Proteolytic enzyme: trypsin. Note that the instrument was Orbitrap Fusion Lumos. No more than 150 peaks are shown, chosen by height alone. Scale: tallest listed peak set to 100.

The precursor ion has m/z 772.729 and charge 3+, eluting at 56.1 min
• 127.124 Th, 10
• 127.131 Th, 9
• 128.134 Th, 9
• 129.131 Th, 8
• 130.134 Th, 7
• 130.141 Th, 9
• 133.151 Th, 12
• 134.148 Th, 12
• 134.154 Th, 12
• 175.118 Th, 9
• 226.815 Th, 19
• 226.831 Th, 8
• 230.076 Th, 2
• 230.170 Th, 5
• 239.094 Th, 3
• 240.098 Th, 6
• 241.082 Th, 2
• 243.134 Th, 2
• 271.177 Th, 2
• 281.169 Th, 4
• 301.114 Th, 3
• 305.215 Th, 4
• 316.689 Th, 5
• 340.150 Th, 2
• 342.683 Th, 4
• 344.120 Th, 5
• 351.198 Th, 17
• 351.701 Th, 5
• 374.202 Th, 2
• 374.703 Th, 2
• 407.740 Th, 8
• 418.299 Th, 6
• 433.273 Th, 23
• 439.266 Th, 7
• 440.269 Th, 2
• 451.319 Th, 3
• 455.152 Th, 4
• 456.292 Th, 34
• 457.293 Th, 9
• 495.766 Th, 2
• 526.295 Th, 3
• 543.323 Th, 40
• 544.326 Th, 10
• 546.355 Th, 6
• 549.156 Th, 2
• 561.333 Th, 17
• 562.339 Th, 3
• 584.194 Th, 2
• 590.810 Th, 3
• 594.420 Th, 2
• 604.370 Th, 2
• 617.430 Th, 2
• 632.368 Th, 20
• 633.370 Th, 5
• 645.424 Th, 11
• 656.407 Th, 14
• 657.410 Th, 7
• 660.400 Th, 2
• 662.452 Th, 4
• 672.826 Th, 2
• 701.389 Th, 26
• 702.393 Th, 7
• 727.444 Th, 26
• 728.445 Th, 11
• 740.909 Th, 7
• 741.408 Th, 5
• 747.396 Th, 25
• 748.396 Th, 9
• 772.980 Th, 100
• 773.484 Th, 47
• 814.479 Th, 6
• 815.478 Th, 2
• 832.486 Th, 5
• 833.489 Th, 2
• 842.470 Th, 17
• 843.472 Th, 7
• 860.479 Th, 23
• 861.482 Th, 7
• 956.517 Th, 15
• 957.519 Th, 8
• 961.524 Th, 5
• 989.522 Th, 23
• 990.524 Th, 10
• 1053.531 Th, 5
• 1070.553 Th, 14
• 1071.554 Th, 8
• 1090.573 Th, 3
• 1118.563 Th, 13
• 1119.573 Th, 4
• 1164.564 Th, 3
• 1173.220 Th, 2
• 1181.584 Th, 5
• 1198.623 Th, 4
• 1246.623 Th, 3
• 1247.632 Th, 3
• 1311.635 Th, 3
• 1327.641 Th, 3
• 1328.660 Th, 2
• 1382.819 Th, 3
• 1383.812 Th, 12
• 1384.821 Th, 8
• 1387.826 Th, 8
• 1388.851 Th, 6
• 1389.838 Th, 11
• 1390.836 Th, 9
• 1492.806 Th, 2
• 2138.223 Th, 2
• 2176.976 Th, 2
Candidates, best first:
1) (+304.21)-QQAS(+27.99)LEEQNNDALSPAIR (fairly high)
Modifications: a TMTpro tag on the N-terminus and formylation on S4 | Chemical formula: C90[13C]7H159N27[15N]2O36 | Monoisotopic mass: 2315.1678 Da | Intensity explained: 58% | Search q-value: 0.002 | Measured neutral mass: 2315.165 Da | Order not shown by the fragments: P15-I17
Ions assigned: 175.118 y1, 456.292 y4, 543.323 y5, 656.407 y6, 727.444 y7, 842.470 y8, 956.517 y9, 1070.553 y10, 1198.623 y11, 433.273 b1, 561.333 b2, 632.368 b3, 747.396 b4, 860.479 b5, 989.522 b6, 1118.563 b7, 1246.623 b8, 271.177 y2-NH3, 439.266 y4-NH3, 526.295 y5-NH3, 1053.531 y10-NH3, 1181.584 y11-NH3, 590.810 y11-H2O^2, 604.370 a3, 832.486 a5, 961.524 a6, 1090.573 a7, 230.076 internal ND, 243.134 internal LE, 301.114 internal NDA, 344.120 internal NND, 305.215 whole tag, 127.124 tag reporter, 127.131 tag reporter, 128.134 tag reporter, 129.131 tag reporter, 130.134 tag reporter, 130.141 tag reporter, 133.151 tag reporter, 134.148 tag reporter, 134.154 tag reporter, 440.269 y4-NH3 M+1, 457.293 y4 M+1, 544.326 y5 M+1, 562.339 b2 M+1, 633.370 b3 M+1, 657.410 y6 M+1, 728.445 y7 M+1, 748.396 b4 M+1, 833.489 a5 M+1, 843.472 y8 M+1, 861.482 b5 M+1, 957.519 y9 M+1, 990.524 b6 M+1, 1071.554 y10 M+1, 1119.573 b7 M+1, 1247.632 b8 M+1